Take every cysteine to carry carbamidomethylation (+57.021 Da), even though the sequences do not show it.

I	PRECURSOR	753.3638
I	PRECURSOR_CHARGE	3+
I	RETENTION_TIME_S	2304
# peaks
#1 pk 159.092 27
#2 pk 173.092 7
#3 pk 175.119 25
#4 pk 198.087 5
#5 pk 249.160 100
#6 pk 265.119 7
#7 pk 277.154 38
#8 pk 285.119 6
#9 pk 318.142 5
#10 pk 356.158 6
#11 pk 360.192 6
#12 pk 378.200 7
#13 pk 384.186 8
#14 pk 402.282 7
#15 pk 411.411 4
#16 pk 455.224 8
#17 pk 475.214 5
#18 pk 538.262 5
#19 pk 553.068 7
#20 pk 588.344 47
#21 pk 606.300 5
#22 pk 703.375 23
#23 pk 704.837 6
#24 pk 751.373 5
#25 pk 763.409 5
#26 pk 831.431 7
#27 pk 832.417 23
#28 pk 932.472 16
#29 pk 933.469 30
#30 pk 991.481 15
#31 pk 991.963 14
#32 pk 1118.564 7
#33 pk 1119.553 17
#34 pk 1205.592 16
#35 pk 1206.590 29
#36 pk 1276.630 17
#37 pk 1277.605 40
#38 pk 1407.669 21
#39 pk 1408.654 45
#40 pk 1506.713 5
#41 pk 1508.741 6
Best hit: IYTASNTVMASWTEN(deam)GEVKR
Assignment confidence: 99%
Next best: none found
Modified residues: deamidation on N15 | Formula: C97H152N26O34S | Explained intensity: 74% | Protein: DUF4198 domain-containing protein (CCNA_03157, A0A0H3CE32) | Location: 107-126 | Measured neutral mass: 2257.070 Da | Stretches of unproven order: I1-Y2, A4-T7, G16-E17, V18-K19
Explained peaks:
159.092 → W immonium
173.092 → int TA
175.119 → y1
249.160 → a2
265.119 → int YT
277.154 → b2
360.192 → b3-H2O
378.200 → b3
402.282 → y3
588.344 → y5
703.375 → y6
704.837 → y12^2
751.373 → b7
832.417 → y7
933.469 → y8
991.481 → y18^2
1119.553 → y9
1206.590 → y10
1277.605 → y11
1408.654 → y12

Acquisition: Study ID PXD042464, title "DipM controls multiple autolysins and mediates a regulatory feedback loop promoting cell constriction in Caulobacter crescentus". Organism of origin: Caulobacter vibrioides. Sample conditions: strain: NA1000 derivative; material: cells; extract: anti-FLAG co-immunoprecipitation after formaldehyde crosslinking. For digestion, trypsin was used. MS/MS on Q Exactive Plus, fragmentation by HCD.